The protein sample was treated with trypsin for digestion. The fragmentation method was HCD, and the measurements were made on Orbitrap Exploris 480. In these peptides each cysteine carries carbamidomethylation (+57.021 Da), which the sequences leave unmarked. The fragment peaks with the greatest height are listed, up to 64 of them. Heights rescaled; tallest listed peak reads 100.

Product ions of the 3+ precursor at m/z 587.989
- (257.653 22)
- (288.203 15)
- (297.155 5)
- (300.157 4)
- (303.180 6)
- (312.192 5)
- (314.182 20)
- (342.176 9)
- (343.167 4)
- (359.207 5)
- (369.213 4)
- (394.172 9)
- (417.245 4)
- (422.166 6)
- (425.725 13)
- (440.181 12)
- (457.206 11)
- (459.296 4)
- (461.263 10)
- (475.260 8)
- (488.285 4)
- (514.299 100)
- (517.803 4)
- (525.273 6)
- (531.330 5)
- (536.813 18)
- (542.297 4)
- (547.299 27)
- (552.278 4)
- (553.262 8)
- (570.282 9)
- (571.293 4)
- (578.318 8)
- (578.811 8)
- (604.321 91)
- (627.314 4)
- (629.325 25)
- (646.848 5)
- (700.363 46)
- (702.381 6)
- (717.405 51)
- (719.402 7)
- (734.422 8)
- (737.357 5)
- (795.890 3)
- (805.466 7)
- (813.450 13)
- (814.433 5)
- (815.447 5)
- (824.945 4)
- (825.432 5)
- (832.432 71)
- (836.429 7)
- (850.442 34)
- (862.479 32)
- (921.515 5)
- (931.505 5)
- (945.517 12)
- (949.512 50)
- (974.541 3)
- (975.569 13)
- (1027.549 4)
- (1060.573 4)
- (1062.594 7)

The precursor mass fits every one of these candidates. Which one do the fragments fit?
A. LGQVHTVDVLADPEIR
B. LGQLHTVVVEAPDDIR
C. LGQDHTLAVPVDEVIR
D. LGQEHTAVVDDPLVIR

A. Matched b and y fragment ions: 14 for A, 2 for B, 3 for C and 4 for D.

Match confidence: 99%
Matched peaks: 257.653 [y4++] | 288.203 [y2] | 300.157 [int LAD] | 342.176 [y6-NH3++] | 359.207 [b7-H2O++] | 417.245 [y3] | 425.725 [b8++] | 475.260 [b9++] | 514.299 [y4] | 629.325 [y5] | 700.363 [y6] | 717.405 [b7-H2O] | 813.450 [y7] | 824.945 [y15++] | 832.432 [b8-H2O] | 850.442 [b8] | 921.515 [a9] | 931.505 [b9-H2O] | 949.512 [b9] | 1027.549 [y9] | 1062.594 [b10]